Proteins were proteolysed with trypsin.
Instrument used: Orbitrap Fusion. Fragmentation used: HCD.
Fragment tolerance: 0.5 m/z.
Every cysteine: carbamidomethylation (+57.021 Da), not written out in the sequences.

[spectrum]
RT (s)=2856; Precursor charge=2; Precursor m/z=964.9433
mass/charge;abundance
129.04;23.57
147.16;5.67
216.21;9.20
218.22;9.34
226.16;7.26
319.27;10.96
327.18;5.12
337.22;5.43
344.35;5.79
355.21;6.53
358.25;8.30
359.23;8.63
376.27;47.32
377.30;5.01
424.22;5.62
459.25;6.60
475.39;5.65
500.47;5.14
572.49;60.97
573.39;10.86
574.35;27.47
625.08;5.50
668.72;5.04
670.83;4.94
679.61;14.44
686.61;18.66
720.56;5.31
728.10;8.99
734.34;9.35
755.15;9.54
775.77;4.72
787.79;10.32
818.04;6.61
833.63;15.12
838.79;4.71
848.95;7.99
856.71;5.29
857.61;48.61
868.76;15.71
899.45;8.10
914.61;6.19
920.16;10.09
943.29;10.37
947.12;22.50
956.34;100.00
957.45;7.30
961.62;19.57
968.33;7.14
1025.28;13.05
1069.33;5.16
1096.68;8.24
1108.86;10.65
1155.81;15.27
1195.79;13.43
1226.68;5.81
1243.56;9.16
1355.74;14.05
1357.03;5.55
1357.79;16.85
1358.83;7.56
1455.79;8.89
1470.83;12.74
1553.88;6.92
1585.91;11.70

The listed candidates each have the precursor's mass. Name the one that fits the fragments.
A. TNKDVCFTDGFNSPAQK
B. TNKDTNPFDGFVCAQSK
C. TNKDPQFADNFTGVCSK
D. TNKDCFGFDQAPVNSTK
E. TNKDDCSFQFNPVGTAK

The answer is E. Matched b and y fragment ions: 10 for A, 9 for B, 8 for C, 8 for D and 29 for E.

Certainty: 0.99
What each peak is: {"147.16": "y1", "218.22": "y2", "319.27": "y3", "376.27": "y4", "475.39": "y5", "572.49": "y6", "686.61": "y7", "833.63": "y8", "961.62": "y9", "1108.86": "y10", "1195.79": "y11", "1355.74": "y12", "1470.83": "y13", "1585.91": "y14", "857.61": "y15++", "914.61": "y16++", "216.21": "b2", "344.35": "b3", "459.25": "b4", "574.35": "b5", "734.34": "b6", "968.33": "b8", "1096.68": "b9", "1243.56": "b10", "1357.79": "b11", "679.61": "b11++", "728.10": "b12++", "1553.88": "b13", "856.71": "b15++", "358.25": "y4-H2O", "359.23": "y4-NH3", "327.18": "b3-NH3", "1226.68": "b10-NH3", "956.34": "prec-H2O++", "377.30": "y4 M+1", "573.39": "y6 M+1", "1358.83": "b11 M+1"}